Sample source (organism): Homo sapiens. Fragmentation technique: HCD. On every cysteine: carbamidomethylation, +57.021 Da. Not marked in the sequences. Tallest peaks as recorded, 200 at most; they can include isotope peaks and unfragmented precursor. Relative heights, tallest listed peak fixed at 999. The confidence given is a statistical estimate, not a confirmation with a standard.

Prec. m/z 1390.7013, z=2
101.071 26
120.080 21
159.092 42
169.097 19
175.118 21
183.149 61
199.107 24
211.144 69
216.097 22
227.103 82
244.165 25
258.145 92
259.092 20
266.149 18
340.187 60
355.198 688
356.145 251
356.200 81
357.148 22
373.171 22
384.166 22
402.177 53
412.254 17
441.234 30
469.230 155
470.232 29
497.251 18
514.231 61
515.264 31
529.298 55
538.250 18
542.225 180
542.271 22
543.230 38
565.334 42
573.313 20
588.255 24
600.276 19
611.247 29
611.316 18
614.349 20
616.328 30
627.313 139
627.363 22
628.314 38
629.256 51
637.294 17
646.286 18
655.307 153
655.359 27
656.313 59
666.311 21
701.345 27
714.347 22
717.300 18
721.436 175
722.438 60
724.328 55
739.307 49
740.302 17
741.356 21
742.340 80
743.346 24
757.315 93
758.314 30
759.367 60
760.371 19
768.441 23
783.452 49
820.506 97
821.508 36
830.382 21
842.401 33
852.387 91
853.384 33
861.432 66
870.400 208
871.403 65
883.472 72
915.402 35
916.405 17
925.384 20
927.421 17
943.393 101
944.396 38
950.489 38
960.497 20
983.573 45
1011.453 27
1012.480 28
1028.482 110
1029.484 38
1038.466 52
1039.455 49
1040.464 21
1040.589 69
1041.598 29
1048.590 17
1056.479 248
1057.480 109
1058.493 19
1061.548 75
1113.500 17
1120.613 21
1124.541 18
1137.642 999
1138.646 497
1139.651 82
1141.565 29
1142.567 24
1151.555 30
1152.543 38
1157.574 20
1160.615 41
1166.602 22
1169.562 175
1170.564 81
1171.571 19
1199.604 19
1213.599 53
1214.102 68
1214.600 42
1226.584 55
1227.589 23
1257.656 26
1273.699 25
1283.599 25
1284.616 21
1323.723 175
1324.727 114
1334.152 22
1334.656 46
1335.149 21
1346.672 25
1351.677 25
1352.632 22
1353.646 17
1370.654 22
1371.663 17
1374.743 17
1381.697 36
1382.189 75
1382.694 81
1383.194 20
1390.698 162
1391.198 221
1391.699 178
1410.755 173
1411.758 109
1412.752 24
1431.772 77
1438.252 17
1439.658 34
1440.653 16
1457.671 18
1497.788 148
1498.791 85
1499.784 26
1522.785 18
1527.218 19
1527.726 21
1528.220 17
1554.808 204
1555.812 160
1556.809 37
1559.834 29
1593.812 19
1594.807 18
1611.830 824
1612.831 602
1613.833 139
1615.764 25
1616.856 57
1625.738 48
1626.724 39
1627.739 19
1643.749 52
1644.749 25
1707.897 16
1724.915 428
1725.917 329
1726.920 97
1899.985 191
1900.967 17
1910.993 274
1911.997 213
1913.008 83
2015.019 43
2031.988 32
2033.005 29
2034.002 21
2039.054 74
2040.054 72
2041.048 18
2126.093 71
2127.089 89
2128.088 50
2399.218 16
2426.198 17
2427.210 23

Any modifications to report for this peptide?
None to report.

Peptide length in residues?
Peptide length = 25 residues.

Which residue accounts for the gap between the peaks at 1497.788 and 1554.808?
Difference 57.020, in line with glycine (G) (residue mass 57.021).

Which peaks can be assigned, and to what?
1137.642 y11, 1611.830 y16, 355.198 y4, 1612.831 y16+i, 1138.646 y11+i, 1724.915 y17, 1725.917 y17+i, 1910.993 y18, 356.145 PEE internal, 1056.479 b8, 1391.198 precursor(2+)+i, 1911.997 y18+i, 870.400 b7, 1554.808 y15, 542.225 PEEW internal, 1391.699 precursor(2+)+2i, 1169.562 b9, 721.436 y7, 1323.723 y12, 1410.755 y13, 1390.698 precursor(2+), 1555.812 y15+i, 469.230 b4, 655.307 b5, 1497.788 y14, 1613.833 y16+2i, 627.313 a5, 1324.727 y12+i, 1028.482 a8, 1057.480 b8+i, 1411.758 y13+i, 820.506 y8, 1726.920 y17+2i, 757.315 PEEWSQ internal, 258.145 y3, 852.387 b7-18, 2127.089 y20+i, 1498.791 y14+i, 1913.008 y18+2i, 1139.651 y11+2i, 227.103 PE internal, 1382.694 precursor-17(2+)+i, 1170.564 b9+i, 356.200 y4+i, 742.340 b6, 1382.189 precursor-17(2+), 2039.054 y19, 2040.054 y19+i, 2126.093 y20, 211.144 b2, 1040.589 y10, 1214.102 b21(2+)+i, 871.403 b7+i, 183.149 a2, 722.438 y7+i, 340.187 b3, 656.313 b5+i, 1226.584 b10, 724.328 b6-18, 402.177 WSQ internal, 1213.599 b21(2+), 1643.749 b14, 1038.466 b8-18, 629.256 PEEWS internal, 2128.088 y20+2i, 1039.455 b8-17, 1625.738 b14-18, 1334.656 y24(2+)+i, 983.573 y9, 1214.600 b21(2+)+2i, 159.092 immonium W, 565.334 y6, 543.230 PEEW internal+i, 1152.543 b9-17, 628.314 a5+i, 1029.484 a8+i, 1556.809 y15+2i, 1381.697 precursor-18(2+), 821.508 y8+i, 1439.658 b13-18, 853.384 b7-18+i, 842.401 a7, 515.264 SQWL internal, 441.234 a4, 1151.555 b9-18, 758.314 PEEWSQ internal+i, 1041.598 y10+i, 470.232 b4+i, 1141.565 a9, 1499.784 y14+2i, 101.071 immonium Q, 1283.599 b11, 1615.764 a14, 1644.749 b14+i, 199.107 PE-28 internal, 743.346 b6+i, 1412.752 y13+2i, 588.255 WSQW internal, 1142.567 a9+i, 2427.210 b21+i, 1227.589 b10+i, 357.148 PEE internal+i, 384.166 WSQ-18 internal, 216.097 SQ internal, 1334.152 y24(2+), 1352.632 b12-18, 714.347 a6, 1335.149 y24(2+)+2i, 1040.464 b8-17+i, 1120.613 y11-17, 259.092 EE internal, 1383.194 precursor-17(2+)+2i, 573.313 PGYVR internal, 1593.812 y16-18, 1058.493 b8+2i, 169.097 PA internal, 1171.571 b9+2i, 1457.671 b13, 2041.048 y19+2i, 1594.807 y16-18+i, 266.149 PPA internal, 2426.198 b21, 637.294 b5-18, 1353.646 b12-18+i, 1707.897 y17-17, 1440.653 b13-18+i

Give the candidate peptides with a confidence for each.
LPEEWSQWLGGSSWPGYVRPLPPAA
Estimated probability: 99%

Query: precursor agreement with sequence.
The calculated m/z equals 1390.6952; accordingly, the error equals +4.4 ppm.

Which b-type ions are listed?
b2, b3, b4, b5, b6, b7, b8, b9, b10, b11, b13, b14 and b21.